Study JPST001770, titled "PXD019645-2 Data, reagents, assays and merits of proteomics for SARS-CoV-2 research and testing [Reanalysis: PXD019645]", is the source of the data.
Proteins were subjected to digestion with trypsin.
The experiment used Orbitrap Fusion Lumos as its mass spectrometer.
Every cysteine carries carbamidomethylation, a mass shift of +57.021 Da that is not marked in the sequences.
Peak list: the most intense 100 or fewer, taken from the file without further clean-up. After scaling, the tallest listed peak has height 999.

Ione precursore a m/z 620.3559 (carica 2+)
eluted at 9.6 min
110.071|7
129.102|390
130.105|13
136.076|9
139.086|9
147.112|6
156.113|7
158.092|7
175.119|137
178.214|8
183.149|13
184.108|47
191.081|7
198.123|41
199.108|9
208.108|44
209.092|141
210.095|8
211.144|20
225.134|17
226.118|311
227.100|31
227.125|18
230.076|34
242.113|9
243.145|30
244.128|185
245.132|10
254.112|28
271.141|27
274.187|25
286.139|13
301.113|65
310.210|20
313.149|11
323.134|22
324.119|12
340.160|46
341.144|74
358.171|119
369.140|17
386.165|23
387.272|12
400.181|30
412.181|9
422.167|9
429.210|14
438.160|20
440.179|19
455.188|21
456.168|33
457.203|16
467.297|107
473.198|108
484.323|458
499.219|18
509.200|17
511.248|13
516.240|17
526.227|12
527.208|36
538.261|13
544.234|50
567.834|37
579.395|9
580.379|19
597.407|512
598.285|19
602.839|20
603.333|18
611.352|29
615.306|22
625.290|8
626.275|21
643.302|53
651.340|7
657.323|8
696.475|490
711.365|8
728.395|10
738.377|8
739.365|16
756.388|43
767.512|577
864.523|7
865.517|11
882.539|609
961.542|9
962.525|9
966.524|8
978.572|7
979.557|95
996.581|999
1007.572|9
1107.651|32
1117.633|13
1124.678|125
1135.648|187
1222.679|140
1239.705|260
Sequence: DKNDAVLPLVR
Confidence: 99%
Chemical formula: C54H94N16O17
Monoisotopic mass: 1238.6983 Da
Precursor error: -0.8 ppm
Peaks accounted for:
ion	m/z
y_1-NH3	158.092
y_1	175.119
LP-CO internal	183.149
LP internal	211.144
b_2-H2O	226.118
b_2-NH3	227.100
ND internal	230.076
KN internal	243.145
b_2	244.128
b_2 isotope	245.132
y_2	274.187
DAV internal	286.139
NDA internal	301.113
VLP internal	310.210
b_6-H2O 2+	313.149
b_3-H2O	340.160
b_3-NH3	341.144
b_3	358.171
y_3	387.272
NDAV internal	400.181
KNDA internal	429.210
b_4-H2O	455.188
b_4-NH3	456.168
y_4-NH3	467.297
b_4	473.198
y_4	484.323
a_5	516.240
b_5-H2O	526.227
b_5-NH3	527.208
b_5	544.234
y_5-NH3	580.379
y_5	597.407
parent-H2O 2+	611.352
a_6	615.306
b_6-H2O	625.290
b_6-NH3	626.275
b_6	643.302
y_6	696.475
a_7	728.395
b_7-H2O	738.377
b_7-NH3	739.365
b_7	756.388
y_7	767.512
y_8-H2O	864.523
y_8-NH3	865.517
y_8	882.539
b_9	966.524
y_9-H2O	978.572
y_9-NH3	979.557
y_9	996.581
y_10-NH3	1107.651
y_10	1124.678
parent	1239.705